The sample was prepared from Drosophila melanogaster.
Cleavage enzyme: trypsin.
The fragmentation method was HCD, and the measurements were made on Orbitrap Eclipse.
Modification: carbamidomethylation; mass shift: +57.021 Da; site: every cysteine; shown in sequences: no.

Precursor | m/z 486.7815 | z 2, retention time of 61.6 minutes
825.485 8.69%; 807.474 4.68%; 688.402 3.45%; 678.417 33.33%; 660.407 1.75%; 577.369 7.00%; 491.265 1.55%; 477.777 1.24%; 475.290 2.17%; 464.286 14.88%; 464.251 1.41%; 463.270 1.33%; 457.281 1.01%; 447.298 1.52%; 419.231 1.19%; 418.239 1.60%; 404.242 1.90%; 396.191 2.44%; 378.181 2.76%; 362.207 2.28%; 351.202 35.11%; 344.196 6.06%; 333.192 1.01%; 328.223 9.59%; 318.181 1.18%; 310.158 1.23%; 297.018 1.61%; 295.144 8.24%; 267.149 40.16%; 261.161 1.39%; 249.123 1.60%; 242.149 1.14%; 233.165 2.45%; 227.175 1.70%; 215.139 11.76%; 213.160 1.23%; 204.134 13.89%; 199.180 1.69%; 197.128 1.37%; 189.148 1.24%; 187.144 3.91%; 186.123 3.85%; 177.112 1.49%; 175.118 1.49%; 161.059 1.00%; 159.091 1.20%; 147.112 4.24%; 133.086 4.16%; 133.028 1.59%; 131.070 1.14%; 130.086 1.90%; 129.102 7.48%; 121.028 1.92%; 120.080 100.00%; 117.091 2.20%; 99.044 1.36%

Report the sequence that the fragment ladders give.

In neutral form, the 2+ precursor at m/z 486.7815 has a mass of 971.548 Da.

y ions in order from the C-terminus, measured from water plus a proton (19.018):
y1 147.112: +128.094 = K
y2 204.134: +57.022 = G
y3 351.202: +147.068 = F
y4 464.286: +113.084 = L/I
y5 577.369: +113.083 = L/I
y6 678.417: +101.048 = T
y7 825.485: +147.068 = F
Last y ion to MH+: 147.07 = F

b series from the N-terminal end, starting value H+ (1.007):
b2 295.144: +294.137 = possibly F + F
b3 396.191: +101.047 = T

This spectrum was matched to FFTLIFGK, which has a computed mass of 971.548 Da. Caveat: nothing in these steps tells L from I.

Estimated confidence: 99%
Identified fragments:
y1 147.112
y2 204.134
y3 351.202
y4 464.286
y5 577.369
y6 678.417
y7 825.485
b2 295.144
b3 396.191
y1-18 129.102
y1-17 130.086
y2-18 186.123
y3-18 333.192
y6-18 660.407
y7-18 807.474
y7-18^2 404.242
b3-18 378.181
b4-18 491.265
a2 267.149
parent-18^2 477.777
int TL-28 187.144
int TL-18 197.128
int LI-28 199.180
int TL 215.139
int LI 227.175
int IF-28 233.165
int FT 249.123
int IF 261.161
int IFG 318.181
int TLI 328.223
int FTL-18 344.196
int FTL 362.207
int FTLI 475.290
imm(F) 120.080